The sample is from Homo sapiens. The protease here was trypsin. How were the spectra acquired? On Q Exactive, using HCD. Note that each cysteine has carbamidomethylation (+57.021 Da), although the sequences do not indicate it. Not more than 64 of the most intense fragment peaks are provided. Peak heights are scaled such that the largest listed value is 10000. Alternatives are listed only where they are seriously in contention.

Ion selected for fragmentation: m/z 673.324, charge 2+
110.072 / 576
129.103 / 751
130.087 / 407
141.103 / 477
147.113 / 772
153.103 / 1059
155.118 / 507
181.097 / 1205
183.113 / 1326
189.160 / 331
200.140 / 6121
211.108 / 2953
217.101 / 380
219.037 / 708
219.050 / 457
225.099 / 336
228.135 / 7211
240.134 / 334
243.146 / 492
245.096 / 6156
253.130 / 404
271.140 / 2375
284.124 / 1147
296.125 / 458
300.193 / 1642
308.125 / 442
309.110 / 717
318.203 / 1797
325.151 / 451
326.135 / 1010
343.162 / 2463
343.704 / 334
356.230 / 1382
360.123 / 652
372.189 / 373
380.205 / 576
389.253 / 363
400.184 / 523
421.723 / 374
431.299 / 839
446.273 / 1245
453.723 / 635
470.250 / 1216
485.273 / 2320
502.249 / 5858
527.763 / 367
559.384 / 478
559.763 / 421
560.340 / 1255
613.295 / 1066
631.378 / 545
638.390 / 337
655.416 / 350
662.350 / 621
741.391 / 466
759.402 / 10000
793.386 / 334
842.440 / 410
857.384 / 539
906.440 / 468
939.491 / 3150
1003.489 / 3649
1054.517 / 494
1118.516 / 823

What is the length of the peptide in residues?
Its length is 11 residues.

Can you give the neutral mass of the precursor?
From (m/z − 1.00728) × 2 we get 1344.633 Da.

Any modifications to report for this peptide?
Yes. The peptide carries the following: oxidation on M5 and a diglycine remnant of ubiquitin on K10.

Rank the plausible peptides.
NLDPM(+15.99)PSEGK(+114.04)K
Probability correct: 99%

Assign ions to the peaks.
* 759.402 = y6
* 228.135 = b2
* 245.096 = int PM(+15.99)
* 200.140 = a2
* 502.249 = y8++
* 1003.489 = y8
* 939.491 = y8-CH4SO
* 211.108 = b2-NH3
* 343.162 = b3
* 446.273 = y3
* 470.250 = y8-CH4SO++
* 613.295 = int PSEGK(+114.04)
* 326.135 = b3-NH3
* 1118.516 = y9
* 147.113 = y1
* 129.103 = y1-H2O
* 360.123 = int DPM(+15.99)
* 453.723 = y7++
* 662.350 = y5
* 380.205 = y6++
* 1054.517 = y9-CH4SO
* 906.440 = y7
* 741.391 = y6-H2O
* 325.151 = b3-H2O
* 559.763 = y9++
* 842.440 = y7-CH4SO
* 130.087 = y1-NH3
* 217.101 = int PM(+15.99)-CO
* 421.723 = y7-CH4SO++
* 527.763 = y9-CH4SO++
* 389.253 = y2